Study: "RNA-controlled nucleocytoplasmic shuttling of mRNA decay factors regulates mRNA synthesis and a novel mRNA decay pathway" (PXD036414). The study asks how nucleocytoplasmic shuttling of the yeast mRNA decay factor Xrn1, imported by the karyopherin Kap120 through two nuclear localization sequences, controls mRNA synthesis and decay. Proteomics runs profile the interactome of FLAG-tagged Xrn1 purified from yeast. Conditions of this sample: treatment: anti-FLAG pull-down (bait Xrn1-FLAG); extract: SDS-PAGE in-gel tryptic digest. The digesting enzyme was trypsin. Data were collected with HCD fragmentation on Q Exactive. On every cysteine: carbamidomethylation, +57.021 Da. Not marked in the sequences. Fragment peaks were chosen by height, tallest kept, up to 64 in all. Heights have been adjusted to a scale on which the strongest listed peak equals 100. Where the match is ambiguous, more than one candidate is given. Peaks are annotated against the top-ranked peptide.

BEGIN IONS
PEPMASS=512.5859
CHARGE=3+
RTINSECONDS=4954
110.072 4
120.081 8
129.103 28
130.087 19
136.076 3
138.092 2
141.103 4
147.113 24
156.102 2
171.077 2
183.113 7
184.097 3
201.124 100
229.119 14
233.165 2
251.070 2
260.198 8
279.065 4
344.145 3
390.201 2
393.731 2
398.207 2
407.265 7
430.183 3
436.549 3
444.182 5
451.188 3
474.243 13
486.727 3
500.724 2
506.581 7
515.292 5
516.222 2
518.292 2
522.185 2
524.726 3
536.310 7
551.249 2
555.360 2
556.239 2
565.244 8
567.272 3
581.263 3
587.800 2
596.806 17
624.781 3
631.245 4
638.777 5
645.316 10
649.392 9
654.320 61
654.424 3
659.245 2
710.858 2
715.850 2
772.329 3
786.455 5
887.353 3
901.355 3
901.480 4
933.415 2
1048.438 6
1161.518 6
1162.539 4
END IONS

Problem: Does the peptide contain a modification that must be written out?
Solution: The answer is yes: dioxidation on M4.

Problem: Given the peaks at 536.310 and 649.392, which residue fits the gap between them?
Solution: Gap 113.082: leucine or isoleucine (L/I), residue mass 113.084.

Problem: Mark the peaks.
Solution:
147.113 → y1 +K
260.198 → y2 +L
407.265 → y3 +F
536.310 → y4 +E
649.392 → y5 +L
786.455 → y6 +H
393.731 → y6 2+
901.480 → y7 +D
515.292 → y8 2+ +K
596.806 → y9 2+ +M(diox)
398.207 → y9 3+
654.320 → y10 2+ +D
436.549 → y10 3+
710.858 → y11 2+ +L
474.243 → y11 3+
229.119 → b2 +DL
344.145 → b3 +D
887.353 → b7
444.182 → b7 2+
500.724 → b8 2+ +L
565.244 → b9 2+ +E
638.777 → b10 2+ +F
129.103 → y1-H2O
130.087 → y1-NH3
518.292 → y4-H2O
587.800 → y9-H2O 2+
645.316 → y10-H2O 2+
556.239 → b9-H2O 2+
201.124 → a2
506.581 → prec-H2O 3+
251.070 → internal DM(diox)-CO
279.065 → internal DM(diox)
390.201 → internal LEF
522.185 → internal DM(diox)KD
110.072 → imm H
120.081 → imm F

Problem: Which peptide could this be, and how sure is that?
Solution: DLDM(diox)KDHLEFLK - 90%